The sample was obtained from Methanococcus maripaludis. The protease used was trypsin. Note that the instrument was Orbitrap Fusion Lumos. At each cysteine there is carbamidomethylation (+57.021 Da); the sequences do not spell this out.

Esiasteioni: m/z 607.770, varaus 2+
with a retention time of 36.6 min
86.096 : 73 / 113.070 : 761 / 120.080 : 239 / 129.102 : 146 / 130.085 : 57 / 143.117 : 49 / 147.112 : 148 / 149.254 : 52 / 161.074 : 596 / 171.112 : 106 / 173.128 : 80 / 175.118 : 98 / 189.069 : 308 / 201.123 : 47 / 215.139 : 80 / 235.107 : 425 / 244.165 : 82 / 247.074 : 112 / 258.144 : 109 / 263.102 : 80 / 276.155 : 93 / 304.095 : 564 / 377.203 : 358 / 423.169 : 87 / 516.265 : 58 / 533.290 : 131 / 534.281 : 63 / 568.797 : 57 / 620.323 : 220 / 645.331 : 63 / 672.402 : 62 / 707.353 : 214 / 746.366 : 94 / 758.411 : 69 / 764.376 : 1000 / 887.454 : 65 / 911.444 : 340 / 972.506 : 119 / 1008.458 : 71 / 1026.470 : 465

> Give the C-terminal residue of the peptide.
That is lysine (K).

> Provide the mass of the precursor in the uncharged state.
That works out to 1213.525 Da: (m/z − 1.00728) × 2.

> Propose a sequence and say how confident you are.
GMDFGSSGVTEK
Certainty: 99%

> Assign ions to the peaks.
764.376 [y8], 161.074 [a2], 304.095 [b3], 1026.470 [y10], 235.107 [internal DF-28], 377.203 [y3], 911.444 [y9], 189.069 [b2], 120.080 [Imm-F], 620.323 [y6], 707.353 [y7], 147.112 [y1], 129.102 [y1-18], 533.290 [y5], 247.074 [internal MD], 258.144 [y2-18], 746.366 [y8-18], 276.155 [y2], 173.128 [internal VT-28], 263.102 [internal DF], 1008.458 [y10-18], 516.265 [y5-17], 130.085 [y1-17], 201.123 [internal VT]